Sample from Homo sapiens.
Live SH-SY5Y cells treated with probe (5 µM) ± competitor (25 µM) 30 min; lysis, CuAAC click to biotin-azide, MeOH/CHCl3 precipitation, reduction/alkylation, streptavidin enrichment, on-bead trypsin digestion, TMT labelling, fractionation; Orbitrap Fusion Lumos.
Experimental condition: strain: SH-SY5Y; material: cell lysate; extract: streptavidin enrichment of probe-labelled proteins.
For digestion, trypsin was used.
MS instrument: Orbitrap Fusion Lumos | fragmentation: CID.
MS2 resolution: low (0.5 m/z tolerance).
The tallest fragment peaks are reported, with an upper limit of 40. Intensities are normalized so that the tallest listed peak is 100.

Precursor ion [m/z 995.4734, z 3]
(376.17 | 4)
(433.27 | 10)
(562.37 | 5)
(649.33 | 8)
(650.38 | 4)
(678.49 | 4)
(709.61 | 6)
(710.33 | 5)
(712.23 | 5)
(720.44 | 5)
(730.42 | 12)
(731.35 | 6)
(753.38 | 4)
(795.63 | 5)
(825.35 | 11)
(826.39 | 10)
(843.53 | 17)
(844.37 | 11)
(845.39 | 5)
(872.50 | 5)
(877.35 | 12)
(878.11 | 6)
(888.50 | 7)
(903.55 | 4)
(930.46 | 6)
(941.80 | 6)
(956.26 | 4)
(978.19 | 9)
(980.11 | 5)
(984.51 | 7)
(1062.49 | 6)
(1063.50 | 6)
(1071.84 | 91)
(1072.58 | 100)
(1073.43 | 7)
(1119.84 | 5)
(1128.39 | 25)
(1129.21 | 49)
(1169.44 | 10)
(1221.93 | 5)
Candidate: LDSVESVLPYEYTAFDFC[Carbamidomethyl]QASEGK[TMT6plex] (highly likely, 90%)
Chemical formula: C131[13C]4H199N28[15N]O45S | Monoisotopic mass: 2983.4000 Da | Intensity explained: 45% | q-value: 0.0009 | From protein: Transmembrane 9 superfamily member 2 (TM9SF2, Q99805) | Residues: 67-90 | Species: Homo sapiens | Observed mass: 2983.398 Da
Peak annotations: 376.17 (y1); 433.27 (y2); 562.37 (y3); 649.33 (y4); 650.38 (y4 M+1); 720.44 (y5); 730.42 (b7); 731.35 (b7 M+1); 795.63 (y12++); 825.35 (b8-H2O); 843.53 (b8); 844.37 (b8 M+1); 877.35 (y13++); 980.11 (b17-H2O++); 1071.84 (y16++); 1128.39 (y17++)